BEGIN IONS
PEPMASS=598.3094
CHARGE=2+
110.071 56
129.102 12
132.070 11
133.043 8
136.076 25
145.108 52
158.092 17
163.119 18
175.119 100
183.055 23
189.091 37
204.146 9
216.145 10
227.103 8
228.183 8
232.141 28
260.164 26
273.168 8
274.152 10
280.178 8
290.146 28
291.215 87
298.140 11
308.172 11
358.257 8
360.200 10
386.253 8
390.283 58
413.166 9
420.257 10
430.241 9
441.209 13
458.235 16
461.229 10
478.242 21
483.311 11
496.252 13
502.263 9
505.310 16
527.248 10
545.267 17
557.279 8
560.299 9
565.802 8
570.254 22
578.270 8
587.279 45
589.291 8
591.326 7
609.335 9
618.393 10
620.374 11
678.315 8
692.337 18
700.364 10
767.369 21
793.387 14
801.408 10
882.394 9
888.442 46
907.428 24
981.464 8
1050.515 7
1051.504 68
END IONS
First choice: [+144.1021]-YSTLPAEDR, probability 99%
PTMs: an iTRAQ 4-plex tag on the N-terminus; Mass error: +3.3 ppm; Explained intensity: 36%; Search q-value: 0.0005; Protein match: Anoctamin-1 (Ano1, Q8BHY3); Protein positions: 7-15
Peaks accounted for: y1 = 175.12, y2 = 290.15, y5 = 587.28, y6 = 700.36, y7 = 801.41, y8 = 888.44, b1 = 308.17, b3 = 496.25, b4 = 609.34, y1-NH3 = 158.09, y5-NH3 = 570.25, b3-H2O = 478.24, b4-H2O = 591.33, a1 = 280.18, internal PAE = 298.14, internal PAED = 413.17, immonium Y = 136.08, cleaved tag = 145.11

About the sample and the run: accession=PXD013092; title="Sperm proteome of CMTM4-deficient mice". Derived from Mus musculus. Peptides were produced with trypsin as the protease. The spectra were recorded on Q Exactive.